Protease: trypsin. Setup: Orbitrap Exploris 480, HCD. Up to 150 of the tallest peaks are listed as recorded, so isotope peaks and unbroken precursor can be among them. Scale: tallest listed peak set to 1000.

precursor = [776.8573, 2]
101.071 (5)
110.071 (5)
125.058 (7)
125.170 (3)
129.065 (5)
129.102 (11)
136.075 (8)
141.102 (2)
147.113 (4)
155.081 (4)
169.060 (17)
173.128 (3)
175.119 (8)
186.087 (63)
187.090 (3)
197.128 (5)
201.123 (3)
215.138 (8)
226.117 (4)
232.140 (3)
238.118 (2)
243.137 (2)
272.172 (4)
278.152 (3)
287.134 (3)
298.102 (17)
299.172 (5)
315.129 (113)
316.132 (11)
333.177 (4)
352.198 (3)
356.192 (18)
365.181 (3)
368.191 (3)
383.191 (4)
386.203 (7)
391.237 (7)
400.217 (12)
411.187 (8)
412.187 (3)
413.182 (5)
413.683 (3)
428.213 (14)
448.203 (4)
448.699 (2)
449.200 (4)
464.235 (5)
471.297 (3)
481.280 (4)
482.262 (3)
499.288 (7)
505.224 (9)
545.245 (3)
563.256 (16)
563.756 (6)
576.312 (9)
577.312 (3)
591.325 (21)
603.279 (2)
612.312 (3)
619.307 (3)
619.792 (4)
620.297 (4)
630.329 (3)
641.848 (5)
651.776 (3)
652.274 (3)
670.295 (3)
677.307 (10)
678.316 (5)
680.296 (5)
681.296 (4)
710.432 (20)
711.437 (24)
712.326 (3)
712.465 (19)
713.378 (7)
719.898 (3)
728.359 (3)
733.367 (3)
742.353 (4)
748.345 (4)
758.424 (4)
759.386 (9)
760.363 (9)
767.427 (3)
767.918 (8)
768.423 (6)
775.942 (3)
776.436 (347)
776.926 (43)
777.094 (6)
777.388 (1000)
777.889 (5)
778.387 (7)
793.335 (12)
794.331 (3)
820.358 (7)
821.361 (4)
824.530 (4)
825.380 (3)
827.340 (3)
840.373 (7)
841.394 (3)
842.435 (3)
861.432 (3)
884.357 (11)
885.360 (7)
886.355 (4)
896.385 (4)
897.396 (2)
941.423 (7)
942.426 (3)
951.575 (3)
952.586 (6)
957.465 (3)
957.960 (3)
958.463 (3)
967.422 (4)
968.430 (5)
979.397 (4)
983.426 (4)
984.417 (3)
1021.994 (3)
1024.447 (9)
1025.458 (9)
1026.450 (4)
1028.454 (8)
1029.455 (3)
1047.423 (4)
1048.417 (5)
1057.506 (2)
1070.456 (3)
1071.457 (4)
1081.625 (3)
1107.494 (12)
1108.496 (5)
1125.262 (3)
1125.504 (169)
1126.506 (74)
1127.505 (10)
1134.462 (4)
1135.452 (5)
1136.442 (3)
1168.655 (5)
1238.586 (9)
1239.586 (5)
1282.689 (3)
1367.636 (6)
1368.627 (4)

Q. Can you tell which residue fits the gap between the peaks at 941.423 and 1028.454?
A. The residue matching the gap of 87.031 is serine (S), residue mass 87.032.

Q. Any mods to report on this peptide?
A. Yes. Reportable: deamidation on N12.

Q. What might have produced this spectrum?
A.
#1 GQEIPSTYTAGN(deam)GEK (very high, 99%)

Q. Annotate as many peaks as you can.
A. 101.071 [Imm-Q] | 129.065 [int(AG)] | 129.102 [y1-H2O] | 136.075 [Imm-Y] | 147.113 [y1] | 169.060 [b2-NH3] | 186.087 [b2] | 187.090 [b2 iso1] | 287.134 [a3] | 298.102 [b3-NH3] | 315.129 [b3] | 316.132 [b3 iso1] | 333.177 [y3] | 400.217 [a4] | 411.187 [b4-NH3] | 412.187 [b4-NH3 iso1] | 428.213 [b4] | 448.203 [y4] | 449.200 [int(PSTY)] | 505.224 [y5] | 563.256 [y11²⁺] | 563.756 [y11²⁺ iso1] | 619.792 [y12²⁺] | 620.297 [y12²⁺ iso1] | 677.307 [y7] | 678.316 [y7 iso1] | 748.345 [y14²⁺] | 840.373 [y8] | 941.423 [y9] | 942.426 [y9 iso1] | 1028.454 [y10] | 1029.455 [y10 iso1] | 1107.494 [y11-H2O] | 1108.496 [y11-H2O iso1] | 1125.504 [y11] | 1126.506 [y11 iso1] | 1127.505 [y11 iso2] | 1238.586 [y12] | 1239.586 [y12 iso1] | 1367.636 [y13]

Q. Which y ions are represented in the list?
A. y1, y3, y4, y5, y7, y8, y9, y10, y11, y12, y13 and y14.

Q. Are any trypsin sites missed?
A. It has none.